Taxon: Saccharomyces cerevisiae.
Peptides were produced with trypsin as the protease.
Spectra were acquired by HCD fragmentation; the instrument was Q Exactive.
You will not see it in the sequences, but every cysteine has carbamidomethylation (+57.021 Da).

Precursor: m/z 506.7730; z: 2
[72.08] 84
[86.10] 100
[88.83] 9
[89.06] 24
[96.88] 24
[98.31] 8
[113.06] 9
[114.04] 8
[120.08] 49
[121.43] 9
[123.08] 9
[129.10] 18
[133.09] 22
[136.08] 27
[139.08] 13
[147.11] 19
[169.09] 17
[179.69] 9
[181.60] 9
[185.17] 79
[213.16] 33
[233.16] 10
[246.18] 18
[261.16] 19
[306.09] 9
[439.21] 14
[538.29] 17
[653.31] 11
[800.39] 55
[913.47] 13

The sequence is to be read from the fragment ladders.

Given a precursor m/z of 506.7730 and a charge of 2+, the neutral mass equals 1011.531 Da.

Stepping through the y ions from the C-terminus, beginning from water plus a proton (19.018):
y1 147.11: +128.09 = K
y3 439.21: +292.10 = maybe E + Y; order not shown
y4 538.29: +99.08 = V
y5 653.31: +115.02 = D
y6 800.39: +147.08 = F
y7 913.47: +113.08 = L/I
MH+ minus the last y ion: 99.07 = V

So far the sequence reads VLFDV<gap 292.10>K, with masses in place of the unread parts. Any L could be I.

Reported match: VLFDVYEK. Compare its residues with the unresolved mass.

YE weighs 292.106, for the gap of 292.10.
Total: 1011.528 Da calculated, 1011.531 Da from the precursor.

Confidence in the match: 99%
Annotated peaks: 72.08 immonium V | 86.10 immonium L/I | 120.08 immonium F | 129.10 y1-H2O | 136.08 immonium Y | 147.11 y1 | 185.17 a2 | 213.16 b2 | 233.16 internal-LF-CO | 261.16 internal-LF | 439.21 y3 | 538.29 y4 | 653.31 y5 | 800.39 y6 | 913.47 y7